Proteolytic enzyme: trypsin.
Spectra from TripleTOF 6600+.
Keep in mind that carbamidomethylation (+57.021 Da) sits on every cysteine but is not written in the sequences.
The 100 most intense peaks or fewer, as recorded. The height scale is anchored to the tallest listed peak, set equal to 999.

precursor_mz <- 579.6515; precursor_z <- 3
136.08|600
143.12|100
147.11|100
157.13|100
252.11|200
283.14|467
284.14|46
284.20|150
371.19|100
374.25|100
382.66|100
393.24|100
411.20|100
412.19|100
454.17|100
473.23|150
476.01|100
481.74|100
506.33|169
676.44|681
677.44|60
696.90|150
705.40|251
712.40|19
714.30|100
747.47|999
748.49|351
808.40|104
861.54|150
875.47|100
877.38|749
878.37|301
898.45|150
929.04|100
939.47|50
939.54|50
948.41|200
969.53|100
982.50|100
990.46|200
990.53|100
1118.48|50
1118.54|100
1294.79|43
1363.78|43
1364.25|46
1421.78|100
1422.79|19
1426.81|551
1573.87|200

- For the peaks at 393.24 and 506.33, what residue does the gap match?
  The step is 113.09; leucine or isoleucine (L/I) has residue mass 113.08 and matches it.

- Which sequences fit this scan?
  YFGGHSDLLAGLLFVK
Conf.: secure

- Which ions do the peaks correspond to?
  {"747.47": "y7", "877.38": "b8", "676.44": "y6", "136.08": "Y immonium", "1426.81": "y14", "283.14": "a2", "705.40": "y14-NH3^2", "990.46": "b9", "1573.87": "y15", "506.33": "y4", "147.11": "y1", "382.66": "b7^2", "393.24": "y3", "1118.54": "b11", "677.44": "y6 M+1", "284.14": "a2 M+1"}

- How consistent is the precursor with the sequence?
  The m/z calculates to 579.6505, so the error is +1.7 ppm.

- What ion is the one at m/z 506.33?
  Identity of m/z 506.33: y4 - the last 4 residues (LFVK), charge 1+.

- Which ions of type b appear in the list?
  b7, b8, b9 and b11.

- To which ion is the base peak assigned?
  The ion at m/z 747.47 is y7, corresponding to the last 7 residues (AGLLFVK), charge 1+.